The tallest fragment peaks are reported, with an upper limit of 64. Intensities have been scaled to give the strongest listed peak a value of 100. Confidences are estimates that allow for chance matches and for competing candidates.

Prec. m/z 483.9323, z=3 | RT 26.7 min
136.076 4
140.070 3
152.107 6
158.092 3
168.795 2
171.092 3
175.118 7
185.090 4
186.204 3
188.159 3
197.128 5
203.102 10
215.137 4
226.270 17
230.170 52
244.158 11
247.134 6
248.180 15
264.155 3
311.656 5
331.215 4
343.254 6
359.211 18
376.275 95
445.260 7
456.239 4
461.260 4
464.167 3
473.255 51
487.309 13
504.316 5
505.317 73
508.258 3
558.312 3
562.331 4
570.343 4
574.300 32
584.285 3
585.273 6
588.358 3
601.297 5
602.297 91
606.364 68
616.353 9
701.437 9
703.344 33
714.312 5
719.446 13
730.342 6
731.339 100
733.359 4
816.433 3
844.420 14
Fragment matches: 197.13 [internal-LT-H2O], 215.14 [internal-LT], 230.17 [whole tag], 244.16 [y2-H2O++], 331.22 [a1+], 359.21 [b1+], 376.28 [y1+], 445.26 [a2+], 473.26 [b2+], 487.31 [y2-H2O+], 505.32 [y2+], 574.30 [a3+], 584.29 [b3-H2O+], 585.27 [b3-NH3+], 588.36 [y3-H2O+], 602.30 [b3+], 606.36 [y3+], 701.44 [y4-H2O+], 703.34 [a4+], 714.31 [b4-NH3+], 719.45 [y4+], 731.34 [b4+], 816.43 [a5+], 844.42 [b5+]
Candidate: [TMT6plex]-ENEELTEK[TMT6plex] (almost certain)
Calculated mass: 1448.7764 Da
Mass error: -0.9 ppm
From protein: Rho-associated protein kinase 1 (ROCK1, Q13464)
Observed mass: 1448.775 Da
Residues whose order the peaks leave open: none

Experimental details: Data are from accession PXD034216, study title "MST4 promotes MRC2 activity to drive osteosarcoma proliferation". organism=Homo sapiens. Conditions of this sample: strain: SaOS-2; material: osteosarcoma cells; tmt mix: MST4 overexpression and empty vector control, three replicates each. Cleaved with trypsin. MS2 spectra: HCD, acquired on Orbitrap Fusion.